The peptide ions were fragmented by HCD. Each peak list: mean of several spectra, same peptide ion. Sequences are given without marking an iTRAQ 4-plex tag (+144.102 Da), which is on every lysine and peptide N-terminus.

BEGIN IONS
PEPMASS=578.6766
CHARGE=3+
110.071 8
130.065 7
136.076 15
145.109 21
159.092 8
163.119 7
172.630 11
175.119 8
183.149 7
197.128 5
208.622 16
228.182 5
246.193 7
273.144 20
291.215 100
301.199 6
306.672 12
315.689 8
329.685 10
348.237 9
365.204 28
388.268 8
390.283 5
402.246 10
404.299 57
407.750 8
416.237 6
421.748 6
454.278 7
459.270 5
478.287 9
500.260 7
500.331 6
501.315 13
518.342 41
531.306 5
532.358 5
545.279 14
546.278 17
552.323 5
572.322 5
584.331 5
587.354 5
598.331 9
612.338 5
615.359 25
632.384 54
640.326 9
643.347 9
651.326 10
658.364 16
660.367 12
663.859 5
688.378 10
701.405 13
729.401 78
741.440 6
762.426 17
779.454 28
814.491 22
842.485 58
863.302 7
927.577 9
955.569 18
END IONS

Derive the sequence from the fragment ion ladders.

The precursor sits at m/z 578.6766 with charge 3+, so the neutral mass is 1733.008 Da.

Beginning at water plus a proton (19.018), read the y ions from the C-terminus:
y1 291.215: +272.197 = K(+144.10)
y2 404.299: +113.084 = L/I
y3 518.342: +114.043 = N
y4 632.384: +114.042 = N
y5 779.454: +147.070 = F
The whole peptide (MH+) lies 954.56 above the last y ion, matching a stretch that the mass alone does not identify

We read the b series from the N-terminus, starting from a proton (1.007):
b2 416.237: +415.230 = a gap (could be D + R, after taking off the terminal +144.10, in either order)
b3 545.279: +129.042 = E
b4 658.364: +113.085 = L/I
b5 729.401: +71.037 = A
b6 842.485: +113.084 = L/I
b7 955.569: +113.084 = L/I

Combined: (415.230 Da)ELALLFNNLK. These steps give only the mass of each gap. Mass does not tell L from I, so L stands for either.

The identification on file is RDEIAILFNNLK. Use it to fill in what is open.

415.230 = [iTRAQ4plex]-RD (calculated 415.230)
Its calculated mass is 1733.008 Da, and the precursor gives 1733.008.

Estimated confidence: 0.99
Interpreted peaks: 145.109 = cleaved tag; 208.622 = b2++; 273.144 = b3++; 291.215 = y1+; 329.685 = b4++; 365.204 = b5++; 404.299 = y2+; 416.237 = b2+; 421.748 = b6++; 478.287 = b7++; 500.331 = y3-H2O+; 501.315 = y3-NH3+; 518.342 = y3+; 545.279 = b3+; 615.359 = y4-NH3+; 632.384 = y4+; 658.364 = b4+; 701.405 = a5+; 729.401 = b5+; 762.426 = y5-NH3+; 779.454 = y5+; 814.491 = a6+; 842.485 = b6+; 927.577 = a7+; 955.569 = b7+